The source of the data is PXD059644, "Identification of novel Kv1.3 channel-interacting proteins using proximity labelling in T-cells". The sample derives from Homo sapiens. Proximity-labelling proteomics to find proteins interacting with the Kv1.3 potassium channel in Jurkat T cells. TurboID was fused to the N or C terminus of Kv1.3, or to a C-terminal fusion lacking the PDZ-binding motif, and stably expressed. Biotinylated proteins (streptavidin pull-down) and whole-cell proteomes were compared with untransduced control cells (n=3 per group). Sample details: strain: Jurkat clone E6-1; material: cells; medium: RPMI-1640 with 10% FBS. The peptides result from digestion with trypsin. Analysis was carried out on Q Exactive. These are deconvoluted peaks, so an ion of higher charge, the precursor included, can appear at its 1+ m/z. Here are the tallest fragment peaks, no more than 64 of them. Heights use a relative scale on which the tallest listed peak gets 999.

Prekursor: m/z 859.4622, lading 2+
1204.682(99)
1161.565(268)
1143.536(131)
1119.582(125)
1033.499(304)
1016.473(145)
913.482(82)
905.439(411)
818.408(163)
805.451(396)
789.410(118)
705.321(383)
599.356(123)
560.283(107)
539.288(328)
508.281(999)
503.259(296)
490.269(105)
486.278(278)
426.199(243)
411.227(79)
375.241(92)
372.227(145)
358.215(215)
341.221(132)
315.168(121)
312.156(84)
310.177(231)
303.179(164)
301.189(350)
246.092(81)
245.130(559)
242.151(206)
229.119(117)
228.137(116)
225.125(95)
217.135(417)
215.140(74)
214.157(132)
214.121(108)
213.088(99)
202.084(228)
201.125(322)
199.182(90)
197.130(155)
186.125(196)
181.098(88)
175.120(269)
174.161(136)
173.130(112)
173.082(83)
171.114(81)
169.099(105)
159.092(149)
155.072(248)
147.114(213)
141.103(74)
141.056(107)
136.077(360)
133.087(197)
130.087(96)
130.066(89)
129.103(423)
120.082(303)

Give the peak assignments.
147.114 = y1 +K; 310.177 = y2 +Y; 411.227 = y3 +T; 508.281 = y4 +P; 805.451 = y7 +PTV; 1119.582 = y10 +AQD; 245.130 = b2 +PF; 358.215 = b3 +L; 486.278 = b4 +Q; 599.356 = b5 +L; 913.482 = b8 +AQD; 129.103 = y1-H2O; 130.087 = y1-NH3; 490.269 = y4-H2O; 217.135 = a2; 120.082 = F immonium; 136.077 = Y immonium

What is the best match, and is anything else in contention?
PFLQLAQDPTVPTYK
Probability: 99%

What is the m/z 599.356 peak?
It is b5 at m/z 599.356: the first 5 residues (PFLQL), charge 1+.

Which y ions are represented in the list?
y1, y2, y3, y4, y7 and y10.